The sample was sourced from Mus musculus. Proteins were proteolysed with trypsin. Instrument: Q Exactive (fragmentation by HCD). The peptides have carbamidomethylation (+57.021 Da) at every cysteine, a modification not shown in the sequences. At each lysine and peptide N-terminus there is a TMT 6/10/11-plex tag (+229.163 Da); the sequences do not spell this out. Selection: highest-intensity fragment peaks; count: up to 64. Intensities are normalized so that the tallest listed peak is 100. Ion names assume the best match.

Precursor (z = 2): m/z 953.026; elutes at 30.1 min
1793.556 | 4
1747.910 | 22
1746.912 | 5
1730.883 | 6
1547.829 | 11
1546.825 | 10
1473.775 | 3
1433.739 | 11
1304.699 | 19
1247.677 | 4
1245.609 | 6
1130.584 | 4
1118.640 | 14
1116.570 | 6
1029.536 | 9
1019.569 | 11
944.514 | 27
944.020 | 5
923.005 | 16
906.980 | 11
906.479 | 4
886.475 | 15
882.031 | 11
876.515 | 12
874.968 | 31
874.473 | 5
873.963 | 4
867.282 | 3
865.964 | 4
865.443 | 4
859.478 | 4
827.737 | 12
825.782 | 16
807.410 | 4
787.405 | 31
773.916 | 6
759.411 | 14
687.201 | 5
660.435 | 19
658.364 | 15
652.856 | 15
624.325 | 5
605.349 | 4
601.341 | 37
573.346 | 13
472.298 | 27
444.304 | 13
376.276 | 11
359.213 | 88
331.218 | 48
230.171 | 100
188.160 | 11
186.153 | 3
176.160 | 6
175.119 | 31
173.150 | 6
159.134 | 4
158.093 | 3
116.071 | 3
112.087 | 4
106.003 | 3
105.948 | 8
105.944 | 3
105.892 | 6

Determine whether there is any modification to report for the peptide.
Modifications to report: none.

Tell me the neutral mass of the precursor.
The expression (m/z − 1.00728) × 2 evaluates to 1904.037 Da.

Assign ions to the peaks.
y1+: 175.119
y3+: 660.435
y9+: 1304.699
y9++: 652.856
y10+: 1433.739
y11+: 1546.825
y11++: 773.916
b1+: 359.213
b2+: 472.298
b3+: 601.341
b8+: 1116.570
b9+: 1245.609
b11++: 865.964
y1-NH3+: 158.093
a1+: 331.218
a2+: 444.304
a3+: 573.346
prec-H2O++: 944.020
prec-NH3++: 944.514
imm R-NH3: 112.087
cleaved tag: 230.171
y11+ iso1: 1547.829

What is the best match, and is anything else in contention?
ELESELDAEQKR
Confidence in the match: 90%
Close rivals: none in contention